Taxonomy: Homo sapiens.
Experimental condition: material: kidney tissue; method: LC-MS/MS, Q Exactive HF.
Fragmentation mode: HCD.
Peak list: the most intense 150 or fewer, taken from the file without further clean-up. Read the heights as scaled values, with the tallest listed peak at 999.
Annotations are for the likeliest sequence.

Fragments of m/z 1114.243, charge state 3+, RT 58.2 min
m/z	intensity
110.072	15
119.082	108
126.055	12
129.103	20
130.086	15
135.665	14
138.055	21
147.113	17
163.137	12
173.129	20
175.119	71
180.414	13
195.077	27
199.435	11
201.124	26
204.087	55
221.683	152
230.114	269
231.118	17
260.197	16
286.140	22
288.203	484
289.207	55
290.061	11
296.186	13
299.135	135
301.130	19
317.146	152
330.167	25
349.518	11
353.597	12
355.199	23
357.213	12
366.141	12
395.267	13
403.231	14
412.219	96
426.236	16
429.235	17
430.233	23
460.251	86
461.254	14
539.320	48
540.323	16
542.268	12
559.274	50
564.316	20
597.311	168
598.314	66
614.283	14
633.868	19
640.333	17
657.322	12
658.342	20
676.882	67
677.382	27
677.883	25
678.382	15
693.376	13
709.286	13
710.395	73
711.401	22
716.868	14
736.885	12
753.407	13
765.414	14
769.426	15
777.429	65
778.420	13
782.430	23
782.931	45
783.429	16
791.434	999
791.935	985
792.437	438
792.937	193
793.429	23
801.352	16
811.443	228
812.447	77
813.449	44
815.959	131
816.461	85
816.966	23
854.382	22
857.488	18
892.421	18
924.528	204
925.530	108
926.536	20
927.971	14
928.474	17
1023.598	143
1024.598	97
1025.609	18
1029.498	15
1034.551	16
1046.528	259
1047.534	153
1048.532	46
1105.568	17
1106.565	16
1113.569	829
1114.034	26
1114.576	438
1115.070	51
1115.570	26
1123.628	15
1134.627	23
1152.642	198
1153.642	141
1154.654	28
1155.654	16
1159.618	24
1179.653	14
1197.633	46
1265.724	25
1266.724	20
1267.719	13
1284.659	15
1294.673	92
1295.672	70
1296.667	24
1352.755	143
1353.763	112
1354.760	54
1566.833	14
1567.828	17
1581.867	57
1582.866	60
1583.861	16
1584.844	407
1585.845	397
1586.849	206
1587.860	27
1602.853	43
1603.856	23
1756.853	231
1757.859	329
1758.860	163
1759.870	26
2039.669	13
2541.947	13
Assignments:
- 175.119: y1
- 288.203: y2
- 403.231: y3
- 460.251: y4
- 597.311: y5
- 710.395: y6
- 811.443: y7
- 924.528: y8
- 1023.598: y9
- 1152.642: y10
- 1265.724: y11
- 1352.755: y12
- 676.882: y12++
- 1581.867: y14
- 791.434: y14++
- 693.376: y6-NH3
- 793.429: y7-H2O
- 1134.627: y10-H2O
- 782.430: y14-H2O++
- 129.103: a1
- 173.129: internal-IS-CO
- 201.124: internal-IS
- 230.114: internal-TQ
- 286.140: internal-GDI
- 299.135: internal-TQS-H2O
- 317.146: internal-TQS
- 330.167: internal-SIE
- 429.235: internal-SIEV
- 430.233: internal-TQSI
- 110.072: H immonium
- 231.118: internal-TQ M+1
- 289.207: y2 M+1
- 461.254: y4 M+1
- 598.314: y5 M+1
- 677.382: y12++ M+1
- 677.883: y12++ M+2
- 678.382: y12++ M+3
- 711.401: y6 M+1
- 791.935: y14++ M+1
- 792.437: y14++ M+2
- 792.937: y14++ M+3
- 812.447: y7 M+1
- 813.449: y7 M+2
- 925.530: y8 M+1
- 926.536: y8 M+2
- 1024.598: y9 M+1
- 1025.609: y9 M+2
- 1153.642: y10 M+1
- 1154.654: y10 M+2
- 1155.654: y10 M+3
- 1266.724: y11 M+1
- 1267.719: y11 M+2
- 1353.763: y12 M+1
- 1354.760: y12 M+2
- 1582.866: y14 M+1
- 1583.861: y14 M+2
Rank 1: [Carbamyl]-LDWISRNLYSTNPRTQSIEVLTLHGDIR
Est. probability: 90%
PTMs: carbamylation on the N-terminus
Explained intensity: 54%
Backbone bonds with an ion: 13 of 27
Order taken from the database: L1-R14, T15-Q16